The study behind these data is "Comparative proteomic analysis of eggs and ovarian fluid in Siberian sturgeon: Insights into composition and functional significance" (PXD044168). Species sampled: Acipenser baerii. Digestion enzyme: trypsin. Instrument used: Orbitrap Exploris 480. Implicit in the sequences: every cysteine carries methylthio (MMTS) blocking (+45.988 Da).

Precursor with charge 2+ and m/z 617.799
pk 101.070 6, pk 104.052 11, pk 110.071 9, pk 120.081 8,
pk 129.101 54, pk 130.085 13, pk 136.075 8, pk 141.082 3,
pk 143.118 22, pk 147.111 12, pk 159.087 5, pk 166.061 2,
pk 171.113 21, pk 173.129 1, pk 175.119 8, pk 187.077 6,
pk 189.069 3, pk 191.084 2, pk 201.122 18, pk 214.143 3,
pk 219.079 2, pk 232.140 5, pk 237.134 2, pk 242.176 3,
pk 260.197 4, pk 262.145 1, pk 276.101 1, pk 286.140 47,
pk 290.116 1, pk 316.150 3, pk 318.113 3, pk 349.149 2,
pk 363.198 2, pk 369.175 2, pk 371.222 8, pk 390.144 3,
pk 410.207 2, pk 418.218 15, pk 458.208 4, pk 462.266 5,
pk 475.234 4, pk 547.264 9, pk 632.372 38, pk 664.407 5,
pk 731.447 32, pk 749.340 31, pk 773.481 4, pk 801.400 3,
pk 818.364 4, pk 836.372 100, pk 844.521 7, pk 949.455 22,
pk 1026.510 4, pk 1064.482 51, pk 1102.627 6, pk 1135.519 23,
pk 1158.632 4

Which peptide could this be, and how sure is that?
1. VADISMAEWGR (almost certain)

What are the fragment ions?
836.372  y7
1064.482  y9
286.140  b3
749.340  y6
1135.519  y10
949.455  y8
143.118  a2
171.113  b2
201.122  internal-IS
418.218  y3
104.052  imm. M
547.264  y4
175.119  y1
232.140  y2
475.234  y8 2+
818.364  y7-H2O
316.150  internal-DIS
219.079  internal-SM
191.084  internal-SM-CO
290.116  internal-SMA
173.129  internal-IS-CO
Likely co-fragmented peptide: MGSNLVGIVTSR [z=2] - b2 189.069, b3 276.101, y3 363.198, b4 390.144, y4 462.266, y6 632.372, y8 844.521, y11 1102.627